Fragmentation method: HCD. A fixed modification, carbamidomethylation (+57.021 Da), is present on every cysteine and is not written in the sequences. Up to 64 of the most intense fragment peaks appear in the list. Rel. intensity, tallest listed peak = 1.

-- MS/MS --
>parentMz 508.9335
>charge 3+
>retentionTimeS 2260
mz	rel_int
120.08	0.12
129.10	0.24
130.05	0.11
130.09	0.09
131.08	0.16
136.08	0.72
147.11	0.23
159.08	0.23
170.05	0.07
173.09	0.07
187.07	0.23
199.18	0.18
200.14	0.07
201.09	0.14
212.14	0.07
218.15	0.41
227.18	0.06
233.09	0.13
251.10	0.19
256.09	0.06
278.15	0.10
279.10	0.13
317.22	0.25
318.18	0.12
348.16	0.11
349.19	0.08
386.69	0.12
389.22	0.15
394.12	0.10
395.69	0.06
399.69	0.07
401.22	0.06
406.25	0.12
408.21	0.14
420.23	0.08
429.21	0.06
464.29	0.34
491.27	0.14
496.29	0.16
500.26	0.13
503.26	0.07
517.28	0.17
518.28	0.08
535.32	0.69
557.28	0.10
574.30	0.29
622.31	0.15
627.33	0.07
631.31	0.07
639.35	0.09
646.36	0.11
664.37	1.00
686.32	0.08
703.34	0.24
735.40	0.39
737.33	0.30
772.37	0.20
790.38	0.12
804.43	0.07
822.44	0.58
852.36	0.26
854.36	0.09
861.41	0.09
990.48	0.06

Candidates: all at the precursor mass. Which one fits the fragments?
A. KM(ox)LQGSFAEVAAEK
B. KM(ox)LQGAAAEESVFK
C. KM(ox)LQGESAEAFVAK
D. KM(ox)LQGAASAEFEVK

Choice C (KM(ox)LQGESAEAFVAK). Matching the b and y ions to the spectrum gives 4 for A, 4 for B, 15 for C and 4 for D.

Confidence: very high
Fragment annotation: imm. F at 120.08, y1-H2O at 129.10, y1-NH3 at 130.09, internal SA-CO at 131.08, y1 at 147.11, internal SA at 159.08, internal AE-CO at 173.09, internal GE at 187.07, y2-H2O at 200.14, internal AE at 201.09, b2-CH4SO at 212.14, y2 at 218.15, y3 at 317.22, internal AFV at 318.18, internal EAF at 348.16, b7-H2O++ at 386.69, b3 at 389.22, b7++ at 395.69, y4 at 464.29, b4-NH3 at 500.26, precursor-NH3+++ at 503.26, b4 at 517.28, y5 at 535.32, b5-NH3 at 557.28, b5 at 574.30, b6-CH4SO at 639.35, y6-H2O at 646.36, y6 at 664.37, b6-NH3 at 686.32, b6 at 703.34, y7 at 735.40, b7-H2O at 772.37, b7 at 790.38, y8-H2O at 804.43, y8 at 822.44, b8 at 861.41